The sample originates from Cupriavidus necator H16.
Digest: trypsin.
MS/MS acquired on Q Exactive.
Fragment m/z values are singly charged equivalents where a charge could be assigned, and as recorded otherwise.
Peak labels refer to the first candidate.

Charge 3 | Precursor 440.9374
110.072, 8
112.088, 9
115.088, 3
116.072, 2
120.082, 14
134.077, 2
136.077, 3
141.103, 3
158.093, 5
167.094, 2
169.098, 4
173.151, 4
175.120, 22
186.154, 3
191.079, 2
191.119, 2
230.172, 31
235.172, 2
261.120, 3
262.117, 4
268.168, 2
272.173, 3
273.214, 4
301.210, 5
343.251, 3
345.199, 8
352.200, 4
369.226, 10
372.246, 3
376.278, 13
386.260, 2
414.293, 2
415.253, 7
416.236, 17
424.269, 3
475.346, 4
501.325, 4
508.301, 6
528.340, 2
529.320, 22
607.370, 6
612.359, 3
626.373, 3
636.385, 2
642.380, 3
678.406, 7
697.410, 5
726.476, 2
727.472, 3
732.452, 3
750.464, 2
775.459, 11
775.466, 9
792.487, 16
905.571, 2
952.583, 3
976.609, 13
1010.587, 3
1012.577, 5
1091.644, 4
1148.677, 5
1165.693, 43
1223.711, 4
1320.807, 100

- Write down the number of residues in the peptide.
  The peptide has 10 residues.

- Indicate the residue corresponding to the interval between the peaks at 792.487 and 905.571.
  The interval measures 113.084 and matches leucine or isoleucine (L/I), residue mass 113.084.

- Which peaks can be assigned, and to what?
  112.09  R-NH3 immonium
158.09  y1-NH3
175.12  y1
230.17  whole tag
268.17  int(PAV)
272.17  y2
345.20  b1
352.20  y3-NH3
369.23  y3
416.24  b2
424.27  int(PAVR)
501.33  a3
508.30  y4-NH3
529.32  b3
607.37  y5-NH3
626.37  b4
678.41  y6-NH3
697.41  b5
775.46  y7-NH3
792.49  y7
905.57  y8
952.58  b7
976.61  y9
1320.81  prec

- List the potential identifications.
  * [TMT6plex]-DALPAVRPPR (prob. 99%)

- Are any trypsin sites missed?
  No.